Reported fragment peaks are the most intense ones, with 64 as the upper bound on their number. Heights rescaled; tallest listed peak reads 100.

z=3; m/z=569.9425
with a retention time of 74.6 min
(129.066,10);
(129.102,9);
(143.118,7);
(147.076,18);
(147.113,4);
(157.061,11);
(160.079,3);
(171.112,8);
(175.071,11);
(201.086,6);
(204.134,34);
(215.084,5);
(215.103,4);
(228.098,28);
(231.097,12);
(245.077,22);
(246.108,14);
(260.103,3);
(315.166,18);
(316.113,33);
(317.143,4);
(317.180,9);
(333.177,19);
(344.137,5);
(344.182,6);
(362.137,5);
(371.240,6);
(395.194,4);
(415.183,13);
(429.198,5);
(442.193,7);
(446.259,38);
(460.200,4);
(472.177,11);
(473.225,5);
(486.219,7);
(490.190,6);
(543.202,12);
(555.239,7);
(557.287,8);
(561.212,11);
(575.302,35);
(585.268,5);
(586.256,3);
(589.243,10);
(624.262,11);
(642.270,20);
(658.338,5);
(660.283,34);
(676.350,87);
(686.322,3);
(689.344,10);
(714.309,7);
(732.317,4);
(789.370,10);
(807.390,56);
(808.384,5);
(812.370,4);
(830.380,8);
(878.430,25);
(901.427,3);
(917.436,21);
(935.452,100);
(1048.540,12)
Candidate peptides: {"SSAVDEAIGAMTELEGK": 0.99}
PTMs: none | Elemental formula: C70H118N18O29S | Calculated monoisotopic mass: 1706.8033 Da | Matched intensity: 85% | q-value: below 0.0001 | Protein match: Uncharacterized protein (SMACR_04104, A0A8S8ZM14) | Position in protein: 395-411 | Protein's organism: Sordaria macrospora | Observed mass: 1706.806 Da | Order not shown by the fragments: V4-D5
Marked peaks:
(129.066,10) "internal GA";
(129.102,9) "y1-H2O+";
(143.118,7) "internal AV-CO";
(147.076,18) "a2+";
(147.113,4) "y1+";
(157.061,11) "b2-H2O+";
(160.079,3) "unassigned";
(171.112,8) "internal AV";
(175.071,11) "b2+";
(201.086,6) "internal EA";
(204.134,34) "y2+";
(215.084,5) "unassigned";
(215.103,4) "internal VD";
(228.098,28) "b3-H2O+";
(231.097,12) "internal TE";
(245.077,22) "internal DE";
(246.108,14) "b3+";
(260.103,3) "unassigned";
(315.166,18) "y3-H2O+";
(316.113,33) "internal DEA";
(317.143,4) "unassigned";
(317.180,9) "unassigned";
(333.177,19) "y3+";
(344.137,5) "unassigned";
(344.182,6) "internal TEL";
(362.137,5) "internal MTE";
(371.240,6) "unassigned";
(395.194,4) "y7-H2O++";
(415.183,13) "internal AVDE";
(429.198,5) "internal DEAI";
(442.193,7) "b5-H2O+";
(446.259,38) "y4+";
(460.200,4) "b5+";
(472.177,11) "unassigned";
(473.225,5) "internal TELE";
(486.219,7) "unassigned";
(490.190,6) "unassigned";
(543.202,12) "unassigned";
(555.239,7) "unassigned";
(557.287,8) "y5-H2O+";
(561.212,11) "unassigned";
(575.302,35) "y5+";
(585.268,5) "unassigned";
(586.256,3) "unassigned";
(589.243,10) "b6+";
(624.262,11) "unassigned";
(642.270,20) "b7-H2O+";
(658.338,5) "y6-H2O+";
(660.283,34) "b7+";
(676.350,87) "y6+";
(686.322,3) "unassigned";
(689.344,10) "unassigned";
(714.309,7) "unassigned";
(732.317,4) "unassigned";
(789.370,10) "y7-H2O+";
(807.390,56) "y7+";
(808.384,5) "unassigned";
(812.370,4) "b9-H2O+";
(830.380,8) "b9+";
(878.430,25) "y8+";
(901.427,3) "b10+";
(917.436,21) "y9-H2O+";
(935.452,100) "y9+";
(1048.540,12) "y10+"

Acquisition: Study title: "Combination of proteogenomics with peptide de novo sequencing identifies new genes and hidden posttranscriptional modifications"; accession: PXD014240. Sampled organism(s): Sordaria macrospora. Sample conditions: strain: R19027 (wild type); genotype: wild type; genome: PRJNA391581; material: mycelium; time: 7 days; medium: BMM liquid medium; method: trypsin digestion, pH 8. The peptides come from proteins digested with trypsin.